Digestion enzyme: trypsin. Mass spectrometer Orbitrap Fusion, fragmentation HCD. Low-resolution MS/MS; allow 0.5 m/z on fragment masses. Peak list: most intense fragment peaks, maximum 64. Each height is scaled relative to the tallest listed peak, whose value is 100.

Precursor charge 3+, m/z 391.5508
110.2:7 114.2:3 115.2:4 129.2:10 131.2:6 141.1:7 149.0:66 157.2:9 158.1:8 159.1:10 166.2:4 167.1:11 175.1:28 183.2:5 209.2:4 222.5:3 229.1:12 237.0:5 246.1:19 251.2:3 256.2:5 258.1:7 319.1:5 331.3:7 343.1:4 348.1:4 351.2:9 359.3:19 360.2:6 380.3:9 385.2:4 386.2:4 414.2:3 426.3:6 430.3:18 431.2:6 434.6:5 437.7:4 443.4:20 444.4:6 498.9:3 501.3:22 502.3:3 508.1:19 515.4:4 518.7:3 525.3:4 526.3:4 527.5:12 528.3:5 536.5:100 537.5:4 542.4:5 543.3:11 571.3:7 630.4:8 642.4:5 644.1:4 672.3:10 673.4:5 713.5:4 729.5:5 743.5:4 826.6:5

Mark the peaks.
- 157.2: y1-H2O
- 159.1: b2
- 175.1: y1
- 229.1: y2-NH3
- 246.1: y2
- 251.2: y5++
- 359.3: y3
- 360.2: y3 iso1
- 430.3: y4
- 431.2: y4 iso1
- 443.4: y8++
- 501.3: y5
- 502.3: y5 iso1
- 508.1: y9++
- 525.3: b5-H2O
- 527.5: y10-H2O++
- 536.5: y10++
- 543.3: b5
- 630.4: y6
- 672.3: b6
- 673.4: b6 iso1
- 729.5: y7

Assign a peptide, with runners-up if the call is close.
TGERVEAAIAR, near certain